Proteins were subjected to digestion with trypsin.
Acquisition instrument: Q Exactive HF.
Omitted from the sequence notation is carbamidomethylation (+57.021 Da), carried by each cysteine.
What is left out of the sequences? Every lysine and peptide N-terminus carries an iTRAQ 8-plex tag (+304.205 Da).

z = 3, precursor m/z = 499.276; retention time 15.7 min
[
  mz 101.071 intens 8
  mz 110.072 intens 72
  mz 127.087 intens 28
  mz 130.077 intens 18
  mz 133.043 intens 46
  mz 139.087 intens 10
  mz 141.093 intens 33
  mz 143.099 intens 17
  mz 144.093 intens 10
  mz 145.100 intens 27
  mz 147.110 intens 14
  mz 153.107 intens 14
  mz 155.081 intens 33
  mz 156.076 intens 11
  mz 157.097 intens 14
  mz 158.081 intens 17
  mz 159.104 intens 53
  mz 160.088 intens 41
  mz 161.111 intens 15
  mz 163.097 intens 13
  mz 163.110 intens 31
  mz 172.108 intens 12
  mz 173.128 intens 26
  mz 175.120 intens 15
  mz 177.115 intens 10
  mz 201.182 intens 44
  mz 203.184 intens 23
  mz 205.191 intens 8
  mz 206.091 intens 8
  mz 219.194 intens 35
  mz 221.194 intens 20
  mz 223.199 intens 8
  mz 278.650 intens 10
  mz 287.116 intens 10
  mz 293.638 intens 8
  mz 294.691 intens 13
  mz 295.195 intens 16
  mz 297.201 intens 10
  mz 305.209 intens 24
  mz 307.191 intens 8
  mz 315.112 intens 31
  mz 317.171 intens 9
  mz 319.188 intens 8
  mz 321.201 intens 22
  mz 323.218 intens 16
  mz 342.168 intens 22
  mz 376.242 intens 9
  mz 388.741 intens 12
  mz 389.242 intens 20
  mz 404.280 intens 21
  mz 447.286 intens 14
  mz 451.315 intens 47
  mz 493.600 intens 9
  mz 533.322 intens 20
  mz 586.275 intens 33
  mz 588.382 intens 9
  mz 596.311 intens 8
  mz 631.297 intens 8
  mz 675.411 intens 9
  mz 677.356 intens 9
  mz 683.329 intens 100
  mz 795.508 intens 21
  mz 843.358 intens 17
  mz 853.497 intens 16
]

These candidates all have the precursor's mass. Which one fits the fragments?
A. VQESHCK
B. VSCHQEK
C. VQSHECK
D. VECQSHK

Candidate D, VECQSHK.

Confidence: 90%
Assignments:
  101.07 immonium Q
  110.07 immonium H
  133.04 immonium C(cam)
  294.69 y2^2+
  305.21 cleaved tag
  404.28 b1
  451.32 y1
  493.60 precursor-17^3+
  533.32 b2
  588.38 y2
  675.41 y3